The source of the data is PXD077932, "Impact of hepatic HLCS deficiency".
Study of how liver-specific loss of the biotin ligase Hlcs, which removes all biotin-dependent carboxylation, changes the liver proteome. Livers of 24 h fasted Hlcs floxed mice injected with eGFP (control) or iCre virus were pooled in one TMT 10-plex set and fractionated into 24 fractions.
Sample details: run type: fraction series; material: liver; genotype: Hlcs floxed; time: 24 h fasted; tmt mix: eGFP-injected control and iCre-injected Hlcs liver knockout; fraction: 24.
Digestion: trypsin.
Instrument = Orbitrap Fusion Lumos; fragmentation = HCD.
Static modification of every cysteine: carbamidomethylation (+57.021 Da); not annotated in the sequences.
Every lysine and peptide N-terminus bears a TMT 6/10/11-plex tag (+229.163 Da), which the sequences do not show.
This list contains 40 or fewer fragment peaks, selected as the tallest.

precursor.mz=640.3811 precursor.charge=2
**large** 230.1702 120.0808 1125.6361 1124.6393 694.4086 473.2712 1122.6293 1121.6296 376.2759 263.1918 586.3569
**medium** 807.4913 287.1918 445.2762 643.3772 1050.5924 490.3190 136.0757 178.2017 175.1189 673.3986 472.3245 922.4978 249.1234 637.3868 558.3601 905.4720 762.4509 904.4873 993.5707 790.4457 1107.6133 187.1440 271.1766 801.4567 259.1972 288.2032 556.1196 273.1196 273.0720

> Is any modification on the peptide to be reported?
The answer is no.

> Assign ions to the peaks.
376.28: y1 +K
490.32: y2 +N
637.39: y3 +F
694.41: y4 +G
807.49: y5 +L
993.57: y6 +W
287.19: b1 +G
473.27: b2 +W
586.36: b3 +L
643.38: b4 +G
790.45: b5 +F
904.49: b6 +N
259.20: a1
445.28: a2
558.36: a3
762.45: a5
120.08: imm. F
230.17: whole tag

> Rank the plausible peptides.
GWLGFNK
Confidence in the match: 99%

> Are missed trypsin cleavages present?
No, none.

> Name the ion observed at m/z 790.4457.
Assignment for m/z 790.4457: b5, i.e. the first 5 residues (GWLGF), charge 1+.

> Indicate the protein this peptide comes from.
Superoxide dismutase [Mn], mitochondrial (Sod2, P09671), residues 148 to 154.

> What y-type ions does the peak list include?
y1, y2, y3, y4, y5 and y6.